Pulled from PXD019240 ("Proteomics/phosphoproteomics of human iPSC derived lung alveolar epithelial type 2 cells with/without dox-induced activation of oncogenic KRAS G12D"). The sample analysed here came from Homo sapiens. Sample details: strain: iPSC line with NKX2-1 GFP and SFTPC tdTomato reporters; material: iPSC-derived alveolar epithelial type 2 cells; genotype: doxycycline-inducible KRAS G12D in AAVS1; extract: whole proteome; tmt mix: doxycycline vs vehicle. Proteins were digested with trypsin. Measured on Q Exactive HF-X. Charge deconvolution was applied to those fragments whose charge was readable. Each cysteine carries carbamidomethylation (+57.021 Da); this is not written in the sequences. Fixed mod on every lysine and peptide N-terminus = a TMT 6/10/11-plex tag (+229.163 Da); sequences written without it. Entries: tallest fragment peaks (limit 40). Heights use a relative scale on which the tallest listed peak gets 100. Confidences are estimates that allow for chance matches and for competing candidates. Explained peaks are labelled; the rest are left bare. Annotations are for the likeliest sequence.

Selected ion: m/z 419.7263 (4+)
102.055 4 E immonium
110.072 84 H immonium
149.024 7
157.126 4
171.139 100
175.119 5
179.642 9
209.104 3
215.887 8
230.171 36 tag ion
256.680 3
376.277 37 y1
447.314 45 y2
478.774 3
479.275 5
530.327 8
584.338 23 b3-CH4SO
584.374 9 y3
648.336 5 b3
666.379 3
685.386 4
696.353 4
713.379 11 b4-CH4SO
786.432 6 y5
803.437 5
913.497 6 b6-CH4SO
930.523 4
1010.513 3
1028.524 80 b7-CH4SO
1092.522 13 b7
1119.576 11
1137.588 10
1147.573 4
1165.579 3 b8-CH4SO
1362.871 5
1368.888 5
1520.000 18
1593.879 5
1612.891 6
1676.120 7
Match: RM[+15.9949]DEISDHAK
Probability correct: 0.99
Mods: oxidation on M2
Calculated monoisotopic mass: 1674.8765 Da
Mass error: -0.2 ppm
Bond coverage: 5 of 9
Protein match: Eukaryotic translation initiation factor 5 (EIF5, P55010)
Taxon: Homo sapiens
Neutral mass: 1674.876 Da
Order not shown by the fragments: R1-D3, E4-I5, S6-D7